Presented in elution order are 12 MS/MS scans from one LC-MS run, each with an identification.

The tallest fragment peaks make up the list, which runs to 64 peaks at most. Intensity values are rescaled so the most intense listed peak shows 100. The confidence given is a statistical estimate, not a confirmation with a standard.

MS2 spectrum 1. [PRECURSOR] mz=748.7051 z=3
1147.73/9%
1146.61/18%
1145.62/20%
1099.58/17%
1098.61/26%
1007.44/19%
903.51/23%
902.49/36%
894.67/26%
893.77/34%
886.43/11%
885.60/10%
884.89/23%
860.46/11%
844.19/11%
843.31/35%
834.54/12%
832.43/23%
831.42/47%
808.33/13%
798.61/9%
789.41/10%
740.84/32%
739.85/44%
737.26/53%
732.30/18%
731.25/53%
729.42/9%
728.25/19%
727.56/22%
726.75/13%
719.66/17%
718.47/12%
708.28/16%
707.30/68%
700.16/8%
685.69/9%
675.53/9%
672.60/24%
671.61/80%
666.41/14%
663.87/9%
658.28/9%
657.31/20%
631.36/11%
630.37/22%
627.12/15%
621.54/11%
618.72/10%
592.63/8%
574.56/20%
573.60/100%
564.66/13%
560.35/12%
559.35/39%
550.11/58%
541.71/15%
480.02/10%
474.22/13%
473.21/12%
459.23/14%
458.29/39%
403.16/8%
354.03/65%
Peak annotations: 458.29 is y4+, 459.23 is y4+ isotope, 550.11 is y11++, 559.35 is y5+, 560.35 is y5+ isotope, 573.60 is b10++, 630.37 is y6+, 631.36 is y6+ isotope, 666.41 is b6+, 671.61 is b12++ or b19+++, 707.30 is b13++, 789.41 is y15++, 798.61 is b15-H2O++, 831.42 is y8+, 832.43 is y8+ isotope, 843.31 is b16++, 886.43 is y17++, 893.77 is b17++, 902.49 is y9+, 903.51 is y9+ isotope, 1098.61 is y11+, 1099.58 is y11+ isotope, 1145.62 is b10+, 1146.61 is b10+ isotope
Call: MVLKGHSYNDPVASNATPEGR isolated at M+1 (0.90); alternatively MVLKGHSYN[+0.9840]DPVASNATPEGR (0.05)
Calculated monoisotopic mass: 2242.0801 Da
Explained intensity: 51%
Stretches of unproven order: M1-K4, G5-H6, S7-D10, P11-V12, S14-N15, P18-R21

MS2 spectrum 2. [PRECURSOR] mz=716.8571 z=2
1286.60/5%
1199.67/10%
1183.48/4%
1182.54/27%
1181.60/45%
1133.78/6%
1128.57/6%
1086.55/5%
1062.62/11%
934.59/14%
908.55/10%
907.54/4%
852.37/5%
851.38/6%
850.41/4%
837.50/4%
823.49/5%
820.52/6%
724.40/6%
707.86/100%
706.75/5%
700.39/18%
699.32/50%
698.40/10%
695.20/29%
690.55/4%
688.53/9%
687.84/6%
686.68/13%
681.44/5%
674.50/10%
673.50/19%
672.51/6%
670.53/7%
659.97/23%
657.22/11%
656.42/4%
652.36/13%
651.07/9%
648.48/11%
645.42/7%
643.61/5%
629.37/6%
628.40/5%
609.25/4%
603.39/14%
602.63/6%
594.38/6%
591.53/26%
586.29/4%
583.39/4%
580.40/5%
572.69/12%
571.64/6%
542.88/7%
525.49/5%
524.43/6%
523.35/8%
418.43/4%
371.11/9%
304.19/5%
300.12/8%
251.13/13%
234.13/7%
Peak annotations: 234.13 is y2+, 300.12 is b3+, 371.11 is b4+, 418.43 is y4+, 648.48 is y6+, 651.07 is y13-H2O++, 659.97 is y13++, 707.86 is precursor-H2O++, 820.52 is y8+, 934.59 is y9+, 1062.62 is y10+, 1086.55 is b11+, 1133.78 is y11+, 1181.60 is b12-H2O+, 1182.54 is b12-H2O+ isotope, 1199.67 is b12+, 1286.60 is b13+
Call: [+43.0058]-ANAAQNTATEALSK (0.85)
Calculated monoisotopic mass: 1431.6954 Da
Explained intensity: 41%
Protein's organism: Acidithiobacillus caldus
Stretches of unproven order: N2-A3, T7-A8, T9-E10

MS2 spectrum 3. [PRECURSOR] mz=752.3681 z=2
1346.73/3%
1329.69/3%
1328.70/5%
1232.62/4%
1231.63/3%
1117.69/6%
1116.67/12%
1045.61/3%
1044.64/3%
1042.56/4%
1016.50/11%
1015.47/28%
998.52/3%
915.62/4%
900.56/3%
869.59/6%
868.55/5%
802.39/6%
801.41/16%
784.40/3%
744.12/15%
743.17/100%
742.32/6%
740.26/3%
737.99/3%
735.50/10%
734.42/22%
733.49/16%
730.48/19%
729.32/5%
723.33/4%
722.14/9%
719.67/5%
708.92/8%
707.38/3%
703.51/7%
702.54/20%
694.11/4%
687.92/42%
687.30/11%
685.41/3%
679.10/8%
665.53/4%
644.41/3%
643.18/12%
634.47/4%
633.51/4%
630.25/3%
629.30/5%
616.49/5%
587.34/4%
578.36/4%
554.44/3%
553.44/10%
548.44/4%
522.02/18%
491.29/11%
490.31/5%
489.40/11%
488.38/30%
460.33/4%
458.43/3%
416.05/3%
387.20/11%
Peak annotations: 387.20 is b3+, 488.38 is y4+, 489.40 is y4+ isotope, 616.49 is y12++, 685.41 is y6-NH3+, 702.54 is y6+, 703.51 is y6+ isotope, 743.17 is precursor-H2O++, 784.40 is b8-NH3+, 801.41 is b8+, 802.39 is b8+ isotope, 900.56 is b9+, 998.52 is b10-NH3+, 1015.47 is b10+, 1016.50 is b10+ isotope, 1045.61 is y10+, 1116.67 is y11+, 1117.69 is y11+ isotope, 1231.63 is y12+, 1346.73 is y13+
Call: RDDAGGNDVDSLLR isolated at M+1 (0.99)
Calculated monoisotopic mass: 1501.7121 Da
Explained intensity: 46%
Protein's organism: Acidithiobacillus caldus
Stretches of unproven order: G5-D8, S11-R14

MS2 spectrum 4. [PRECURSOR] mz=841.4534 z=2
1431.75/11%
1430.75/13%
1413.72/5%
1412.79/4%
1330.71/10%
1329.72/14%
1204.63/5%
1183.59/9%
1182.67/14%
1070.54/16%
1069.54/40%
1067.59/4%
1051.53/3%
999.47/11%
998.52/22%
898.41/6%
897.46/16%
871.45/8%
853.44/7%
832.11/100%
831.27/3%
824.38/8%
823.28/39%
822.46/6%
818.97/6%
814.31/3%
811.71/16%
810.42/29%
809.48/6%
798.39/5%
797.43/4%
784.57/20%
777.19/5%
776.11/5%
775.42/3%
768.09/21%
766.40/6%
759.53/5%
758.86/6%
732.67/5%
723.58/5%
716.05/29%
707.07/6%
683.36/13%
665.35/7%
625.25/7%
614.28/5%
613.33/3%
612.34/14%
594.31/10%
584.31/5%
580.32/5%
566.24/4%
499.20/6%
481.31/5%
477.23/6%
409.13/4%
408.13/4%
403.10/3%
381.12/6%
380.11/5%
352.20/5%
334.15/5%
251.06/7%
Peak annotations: 251.06 is b2+, 334.15 is b3-H2O+, 352.20 is b3+, 477.23 is y4+, 481.31 is b4-H2O+, 499.20 is b4+, 584.31 is a5+, 594.31 is b5-H2O+, 612.34 is b5+, 613.33 is b5+ isotope, 614.28 is y5+, 683.36 is b6+, 716.05 is y13++, 766.40 is b7-H2O+, 768.09 is b14++, 784.57 is y14++ or b7+, 810.42 is y7+, 832.11 is precursor-H2O++, 853.44 is b8-H2O+, 871.45 is b8+, 897.46 is y8+, 898.41 is y8+ isotope, 998.52 is y9+, 999.47 is y9+ isotope, 1051.53 is y10-H2O+, 1067.59 is b10+, 1069.54 is y10+, 1070.54 is y10+ isotope, 1182.67 is y11+, 1183.59 is y11+ isotope, 1204.63 is b11+, 1329.72 is y12+, 1330.71 is y12+ isotope, 1412.79 is y13-H2O+, 1413.72 is y13-NH3+, 1430.75 is y13+, 1431.75 is y13+ isotope
Call: IHTFIATSPVHMQAK isolated at M+1 (0.99)
Calculated monoisotopic mass: 1679.8817 Da
Explained intensity: 74%
Stretches of unproven order: I1-H2, P9-V10, M12-A14

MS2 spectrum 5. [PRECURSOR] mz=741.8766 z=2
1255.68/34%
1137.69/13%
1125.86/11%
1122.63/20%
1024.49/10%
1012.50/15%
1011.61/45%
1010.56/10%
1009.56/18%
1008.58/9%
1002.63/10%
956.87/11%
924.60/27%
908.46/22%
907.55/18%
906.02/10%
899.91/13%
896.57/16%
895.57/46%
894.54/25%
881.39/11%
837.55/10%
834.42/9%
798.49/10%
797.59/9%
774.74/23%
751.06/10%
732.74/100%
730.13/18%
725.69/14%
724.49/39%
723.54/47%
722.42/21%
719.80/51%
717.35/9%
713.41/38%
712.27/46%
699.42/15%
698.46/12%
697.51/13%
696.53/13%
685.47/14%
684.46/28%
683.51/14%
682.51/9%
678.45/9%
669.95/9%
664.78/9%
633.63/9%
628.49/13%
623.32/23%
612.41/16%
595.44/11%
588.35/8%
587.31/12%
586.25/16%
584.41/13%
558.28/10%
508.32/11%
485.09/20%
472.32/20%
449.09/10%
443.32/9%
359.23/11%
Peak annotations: 443.32 is a4+, 508.32 is y4+, 558.28 is b5+, 623.32 is y5+, 628.49 is y11++, 722.42 is y6+, 732.74 is precursor-H2O++, 837.55 is y7+, 907.55 is y8-NH3+, 924.60 is y8+, 1011.61 is y9+, 1012.50 is y9+ isotope, 1122.63 is y10-H2O+, 1255.68 is y11+
Call: LLDESSDVDFLTK isolated at M+1 (0.99)
Calculated monoisotopic mass: 1480.7297 Da
Explained intensity: 30%
Stretches of unproven order: D3-E4, F10-K13

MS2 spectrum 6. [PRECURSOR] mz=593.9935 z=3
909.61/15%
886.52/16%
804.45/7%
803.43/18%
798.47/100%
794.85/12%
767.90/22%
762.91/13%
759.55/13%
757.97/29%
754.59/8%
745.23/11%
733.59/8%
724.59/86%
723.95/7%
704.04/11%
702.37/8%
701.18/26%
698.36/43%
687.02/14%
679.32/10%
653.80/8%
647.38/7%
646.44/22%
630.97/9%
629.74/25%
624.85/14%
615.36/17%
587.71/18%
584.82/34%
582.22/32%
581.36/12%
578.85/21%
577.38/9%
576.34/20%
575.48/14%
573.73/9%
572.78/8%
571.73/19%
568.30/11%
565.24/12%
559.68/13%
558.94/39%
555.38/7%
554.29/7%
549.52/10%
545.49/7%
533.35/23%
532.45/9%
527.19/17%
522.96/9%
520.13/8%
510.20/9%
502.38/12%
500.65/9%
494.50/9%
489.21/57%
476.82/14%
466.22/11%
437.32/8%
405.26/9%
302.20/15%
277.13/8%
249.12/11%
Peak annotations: 405.26 is y3+, 437.32 is b8-H2O++, 466.22 is b4+, 533.35 is y4+, 576.34 is b5-H2O+, 577.38 is b5-H2O+ isotope, 587.71 is precursor-H2O+++, 646.44 is y5+, 647.38 is y5+ isotope, 701.18 is y12++, 759.55 is y6+
Call: QHISKPAEELLQMVR isolated at M+1 (0.99)
Calculated monoisotopic mass: 1777.9509 Da
Explained intensity: 15%
Protein's organism: Acidithiobacillus caldus
Stretches of unproven order: Q1-I3, K5-E9, M13-R15

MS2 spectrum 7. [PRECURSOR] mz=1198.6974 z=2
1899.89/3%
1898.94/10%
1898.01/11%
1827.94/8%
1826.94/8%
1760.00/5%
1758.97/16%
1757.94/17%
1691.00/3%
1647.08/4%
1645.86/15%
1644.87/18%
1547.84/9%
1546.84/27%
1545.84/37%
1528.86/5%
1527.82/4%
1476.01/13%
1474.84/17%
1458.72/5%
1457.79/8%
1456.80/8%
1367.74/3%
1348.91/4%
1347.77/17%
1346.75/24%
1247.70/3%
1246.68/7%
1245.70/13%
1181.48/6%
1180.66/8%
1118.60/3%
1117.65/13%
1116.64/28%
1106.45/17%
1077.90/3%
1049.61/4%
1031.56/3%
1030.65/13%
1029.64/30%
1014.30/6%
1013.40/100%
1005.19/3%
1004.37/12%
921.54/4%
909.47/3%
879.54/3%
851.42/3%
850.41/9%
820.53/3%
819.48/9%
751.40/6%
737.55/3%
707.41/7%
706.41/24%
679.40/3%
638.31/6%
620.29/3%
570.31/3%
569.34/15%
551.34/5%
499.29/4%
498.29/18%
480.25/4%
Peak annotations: 480.25 is y4-H2O+, 498.29 is y4+, 499.29 is y4+ isotope, 551.34 is y5-H2O+, 569.34 is y5+, 570.31 is y5+ isotope, 620.29 is b7-H2O+, 638.31 is b7+, 706.41 is y6+, 707.41 is y6+ isotope, 751.40 is b8+, 819.48 is y7+, 820.53 is y7+ isotope, 850.41 is b9+, 851.42 is b9+ isotope, 879.54 is y16++, 921.54 is b10+, 1013.40 is y19++, 1029.64 is y9+, 1030.65 is y9+ isotope, 1049.61 is b11+, 1106.45 is y21++, 1116.64 is y10+, 1117.65 is y10+ isotope, 1245.70 is y11+, 1246.68 is y11+ isotope, 1346.75 is y12+, 1347.77 is y12+ isotope, 1456.80 is y13-H2O+, 1457.79 is y13-NH3+, 1458.72 is y13-NH3+ isotope, 1474.84 is y13+, 1476.01 is y13+ isotope, 1527.82 is y14-H2O+, 1528.86 is y14-NH3+, 1545.84 is y14+, 1546.84 is y14+ isotope, 1644.87 is y15+, 1645.86 is y15+ isotope, 1757.94 is y16+, 1758.97 is y16+ isotope, 1826.94 is b18+, 1827.94 is b18+ isotope, 1898.01 is b19+, 1898.94 is b19+ isotope
Call: ALGEPGILVAQTESPLLHAPLIR isolated at M+1 (0.99)
Calculated monoisotopic mass: 2394.3635 Da
Explained intensity: 88%
Protein's organism: Acidithiobacillus caldus
Stretches of unproven order: A1-L2, G3-E4, P5-I7, P15-L16, P20-R23

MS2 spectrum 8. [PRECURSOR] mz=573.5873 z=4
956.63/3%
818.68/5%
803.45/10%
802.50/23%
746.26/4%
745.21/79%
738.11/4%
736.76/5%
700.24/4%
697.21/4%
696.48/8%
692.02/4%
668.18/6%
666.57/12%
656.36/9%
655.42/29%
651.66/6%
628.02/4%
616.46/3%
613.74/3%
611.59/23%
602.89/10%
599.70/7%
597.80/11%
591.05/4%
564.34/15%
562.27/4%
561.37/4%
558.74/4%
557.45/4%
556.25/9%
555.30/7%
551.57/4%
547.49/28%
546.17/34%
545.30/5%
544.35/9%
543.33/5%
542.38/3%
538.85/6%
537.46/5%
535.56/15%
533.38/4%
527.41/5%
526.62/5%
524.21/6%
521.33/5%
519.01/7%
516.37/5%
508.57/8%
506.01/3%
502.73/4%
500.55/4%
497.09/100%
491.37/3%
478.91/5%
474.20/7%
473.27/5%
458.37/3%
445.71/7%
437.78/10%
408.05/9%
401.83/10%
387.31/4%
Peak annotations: 401.83 is b7++, 408.05 is y12+++, 497.09 is y15+++, 535.56 is b10++, 542.38 is b5+, 546.17 is y16+++, 547.49 is y11++, 611.59 is y12++, 655.42 is b6+, 745.21 is y15++, 802.50 is b7+, 803.45 is b7+ isotope, 956.63 is b9+
Call: KVNSLIFPGIQGGPLMHVIAAK isolated at M+1 (0.99)
Calculated monoisotopic mass: 2289.3031 Da
Explained intensity: 56%
Protein's organism: Acidithiobacillus caldus
Stretches of unproven order: K1-L5, P8-G9, G12-K22

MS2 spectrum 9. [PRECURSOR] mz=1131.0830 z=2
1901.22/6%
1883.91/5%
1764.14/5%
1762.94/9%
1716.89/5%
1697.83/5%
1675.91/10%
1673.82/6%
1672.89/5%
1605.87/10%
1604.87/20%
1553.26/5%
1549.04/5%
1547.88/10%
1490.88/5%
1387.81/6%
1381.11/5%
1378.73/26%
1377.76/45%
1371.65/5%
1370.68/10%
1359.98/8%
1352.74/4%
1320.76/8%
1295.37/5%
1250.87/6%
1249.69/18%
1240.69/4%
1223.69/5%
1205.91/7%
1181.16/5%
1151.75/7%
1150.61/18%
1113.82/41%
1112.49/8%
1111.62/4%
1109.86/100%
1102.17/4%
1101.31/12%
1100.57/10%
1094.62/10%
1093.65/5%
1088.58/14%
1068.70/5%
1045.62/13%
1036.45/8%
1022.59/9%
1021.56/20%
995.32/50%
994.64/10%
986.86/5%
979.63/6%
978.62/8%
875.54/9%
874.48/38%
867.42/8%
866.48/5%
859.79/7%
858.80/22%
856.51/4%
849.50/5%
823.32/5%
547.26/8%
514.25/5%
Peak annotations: 547.26 is y5+, 866.48 is b9-H2O+, 867.42 is b9-NH3+, 874.48 is y8+, 875.54 is y8+ isotope, 995.32 is y20++, 1021.56 is y9+, 1022.59 is y9+ isotope, 1045.62 is y21++, 1093.65 is b12-H2O+, 1094.62 is b12-NH3+, 1111.62 is b12+, 1150.61 is y10+, 1151.75 is y10+ isotope, 1223.69 is b13-NH3+, 1240.69 is b13+, 1249.69 is y11+, 1250.87 is y11+ isotope, 1320.76 is y12+, 1370.68 is b14-NH3+, 1371.65 is b14-NH3+ isotope, 1377.76 is y13+, 1378.73 is y13+ isotope, 1387.81 is b14+, 1490.88 is y14+, 1547.88 is y15+, 1549.04 is y15+ isotope, 1604.87 is y16+, 1605.87 is y16+ isotope, 1675.91 is y17+, 1697.83 is b17-NH3+, 1762.94 is y18+, 1883.91 is b19-NH3+
Call: [+43.0058]-KTPESAGGIGAVEFPMVADLTK (0.90)
Calculated monoisotopic mass: 2260.1409 Da
Explained intensity: 55%
Protein's organism: Acidithiobacillus caldus
Stretches of unproven order: P3-E4, P15-V17, A18-K22

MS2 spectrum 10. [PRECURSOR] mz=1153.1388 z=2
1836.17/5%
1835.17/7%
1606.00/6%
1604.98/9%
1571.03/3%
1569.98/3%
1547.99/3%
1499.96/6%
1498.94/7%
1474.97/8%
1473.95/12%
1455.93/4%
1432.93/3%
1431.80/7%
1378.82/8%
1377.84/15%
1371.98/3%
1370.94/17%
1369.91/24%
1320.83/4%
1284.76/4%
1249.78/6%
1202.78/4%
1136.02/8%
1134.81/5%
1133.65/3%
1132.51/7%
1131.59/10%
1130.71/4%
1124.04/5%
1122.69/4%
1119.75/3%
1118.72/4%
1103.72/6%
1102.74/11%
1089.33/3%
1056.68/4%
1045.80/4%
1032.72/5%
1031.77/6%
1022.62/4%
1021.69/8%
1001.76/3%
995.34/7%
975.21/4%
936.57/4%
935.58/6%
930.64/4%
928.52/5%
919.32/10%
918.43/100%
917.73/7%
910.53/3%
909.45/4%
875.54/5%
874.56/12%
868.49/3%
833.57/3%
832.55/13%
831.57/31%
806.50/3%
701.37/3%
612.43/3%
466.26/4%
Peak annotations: 806.50 is b8+, 831.57 is y7+, 832.55 is y7+ isotope, 917.73 is b9-H2O+, 918.43 is y18++, 930.64 is y8+, 935.58 is b9+, 936.57 is b9+ isotope, 1031.77 is y9+, 1102.74 is y10+, 1103.72 is b11+, 1202.78 is b12+, 1369.91 is y13+, 1370.94 is y13+ isotope, 1455.93 is b15-H2O+, 1473.95 is b15+, 1474.97 is b15+ isotope, 1498.94 is y14+, 1499.96 is y14+ isotope, 1569.98 is y15+, 1835.17 is y18+, 1836.17 is y18+ isotope
Call: IQDLPPAAEPAVATVPALEFVR isolated at M+1 (0.99)
Calculated monoisotopic mass: 2303.2525 Da
Explained intensity: 57%
Protein's organism: Acidithiobacillus caldus
Stretches of unproven order: I1-L4, P5-A7, P10-A11, P16-R22

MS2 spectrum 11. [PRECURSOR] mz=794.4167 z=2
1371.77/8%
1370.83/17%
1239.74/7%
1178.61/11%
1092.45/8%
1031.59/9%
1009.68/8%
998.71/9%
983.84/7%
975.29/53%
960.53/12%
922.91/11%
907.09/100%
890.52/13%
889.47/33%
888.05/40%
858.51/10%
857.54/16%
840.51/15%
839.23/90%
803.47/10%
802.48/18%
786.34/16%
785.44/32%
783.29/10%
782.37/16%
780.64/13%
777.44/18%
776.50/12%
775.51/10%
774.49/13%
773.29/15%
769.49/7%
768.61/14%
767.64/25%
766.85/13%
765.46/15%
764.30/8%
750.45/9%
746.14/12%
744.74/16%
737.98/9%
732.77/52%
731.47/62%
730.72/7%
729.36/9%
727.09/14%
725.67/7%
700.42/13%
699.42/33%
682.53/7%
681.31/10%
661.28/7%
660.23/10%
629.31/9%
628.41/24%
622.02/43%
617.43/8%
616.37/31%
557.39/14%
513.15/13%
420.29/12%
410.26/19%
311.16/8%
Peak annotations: 311.16 is b3+, 410.26 is b4+, 420.29 is y4+, 557.39 is b5+, 616.37 is y6+, 617.43 is y6+ isotope, 628.41 is b6+, 629.31 is b6+ isotope, 699.42 is b7+, 700.42 is b7+ isotope, 731.47 is y7+, 744.74 is y15++, 785.44 is precursor-H2O++, 802.48 is y8+, 803.47 is y8+ isotope, 857.54 is b9+, 858.51 is b9+ isotope, 889.47 is y9+, 890.52 is y9+ isotope, 960.53 is y10+, 1031.59 is y11+, 1178.61 is y12+, 1239.74 is b13+, 1370.83 is b14+, 1371.77 is b14+ isotope
Call: [+43.0058]-GPLVFAASADPVAMAK (0.90)
Calculated monoisotopic mass: 1586.8127 Da
Explained intensity: 37%
Protein's organism: Acidithiobacillus caldus
Stretches of unproven order: P2-L3, P11-V12, A15-K16

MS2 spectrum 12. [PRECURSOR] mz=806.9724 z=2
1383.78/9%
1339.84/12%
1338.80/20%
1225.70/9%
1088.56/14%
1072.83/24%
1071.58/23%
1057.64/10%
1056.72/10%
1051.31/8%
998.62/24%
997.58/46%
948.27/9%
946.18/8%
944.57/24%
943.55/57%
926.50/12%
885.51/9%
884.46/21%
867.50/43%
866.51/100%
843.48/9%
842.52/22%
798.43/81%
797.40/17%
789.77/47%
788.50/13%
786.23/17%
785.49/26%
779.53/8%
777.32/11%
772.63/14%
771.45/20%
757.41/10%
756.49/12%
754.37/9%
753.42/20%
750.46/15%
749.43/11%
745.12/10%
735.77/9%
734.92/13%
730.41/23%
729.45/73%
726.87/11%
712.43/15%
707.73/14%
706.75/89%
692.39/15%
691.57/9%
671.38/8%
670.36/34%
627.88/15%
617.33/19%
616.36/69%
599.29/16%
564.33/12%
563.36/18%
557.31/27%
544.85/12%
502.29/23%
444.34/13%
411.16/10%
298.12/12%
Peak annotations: 444.34 is b4+, 502.29 is y4+, 557.31 is b5+, 599.29 is y5-NH3+, 616.36 is y5+, 617.33 is y5+ isotope, 670.36 is b6+, 671.38 is b6+ isotope, 712.43 is y6-NH3+, 729.45 is y6+, 730.41 is y6+ isotope, 734.92 is y13++, 753.42 is b7-H2O+, 754.37 is b7-H2O+ isotope, 771.45 is b7+, 798.43 is precursor-H2O++, 842.52 is y7+, 843.48 is y7+ isotope, 866.51 is b8-H2O+, 867.50 is b8-H2O+ isotope, 884.46 is b8+, 885.51 is b8+ isotope, 926.50 is y8-NH3+, 943.55 is y8+, 944.57 is y8+ isotope, 997.58 is b9+, 998.62 is b9+ isotope, 1056.72 is y9+, 1225.70 is b11+, 1338.80 is b12+, 1339.84 is b12+ isotope
Call: [+43.0058]-TLGELITILNNLQK (0.90)
Calculated monoisotopic mass: 1611.9196 Da
Explained intensity: 62%
Protein's organism: Acidithiobacillus caldus
Stretches of unproven order: L2-E4, Q13-K14

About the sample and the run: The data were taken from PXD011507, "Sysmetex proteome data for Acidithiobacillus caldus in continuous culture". Sample from Acidithiobacillus caldus. Sample conditions: strain: DSM 8584; genome: GCF_000175575.2; setting: axenic continuous culture, 38 °C; medium: Mackintosh basal salt medium with 5 mM potassium tetrathionate, pH 2.0. Proteins were cut into peptides with trypsin. Instrument: LTQ Orbitrap Elite (fragmentation by CID). Expect fragment mass errors of up to 0.5 m/z.